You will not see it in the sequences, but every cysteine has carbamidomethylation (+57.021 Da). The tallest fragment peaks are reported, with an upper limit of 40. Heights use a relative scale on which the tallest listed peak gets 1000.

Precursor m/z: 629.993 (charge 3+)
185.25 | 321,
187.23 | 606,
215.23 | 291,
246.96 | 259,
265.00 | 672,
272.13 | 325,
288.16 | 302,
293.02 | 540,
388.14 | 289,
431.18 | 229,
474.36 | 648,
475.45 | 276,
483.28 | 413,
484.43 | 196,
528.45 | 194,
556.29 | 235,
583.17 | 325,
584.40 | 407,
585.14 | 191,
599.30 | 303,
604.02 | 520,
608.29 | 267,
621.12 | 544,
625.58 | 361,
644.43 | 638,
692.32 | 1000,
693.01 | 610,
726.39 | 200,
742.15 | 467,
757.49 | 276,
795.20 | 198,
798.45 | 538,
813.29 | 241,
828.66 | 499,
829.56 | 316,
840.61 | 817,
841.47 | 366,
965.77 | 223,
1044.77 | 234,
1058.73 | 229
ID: EYLVSEAMHALGIPTTR
Assignment confidence: 99%
Modified residues: none
Chemical formula: C83H134N22O26S
Calculated mass: 1886.9560 Da
Explained intensity: 46%
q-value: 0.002
Protein: Protein nucleotidyltransferase YdiU (ydiU, A9W9J2)
Position in protein: 133-149
Species: Methylorubrum extorquens
Measured neutral mass: 1886.957 Da
Order not shown by the fragments: E1-Y2, S5-E6, A7-M8, G12-I13, P14-R17
Peak annotations:
265.00 → a2
293.02 → b2
388.14 → b3-H2O
474.36 → y4
475.45 → y4+i
483.28 → y9²⁺
584.40 → y11²⁺
644.43 → y6
692.32 → y13²⁺
742.15 → y14²⁺
757.49 → y7
798.45 → y15²⁺
828.66 → y8
829.56 → y8+i
965.77 → y9

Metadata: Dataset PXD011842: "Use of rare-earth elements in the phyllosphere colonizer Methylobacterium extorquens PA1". The biological source of the sample is Methylorubrum extorquens PA1. Recorded for this sample: strain: PA1; material: bacterial cells; setting: in planta (Arabidopsis thaliana phyllosphere). Cleaved with trypsin. Spectra were recorded on Orbitrap Fusion using HCD fragmentation. Expect fragment mass errors of up to 0.5 m/z.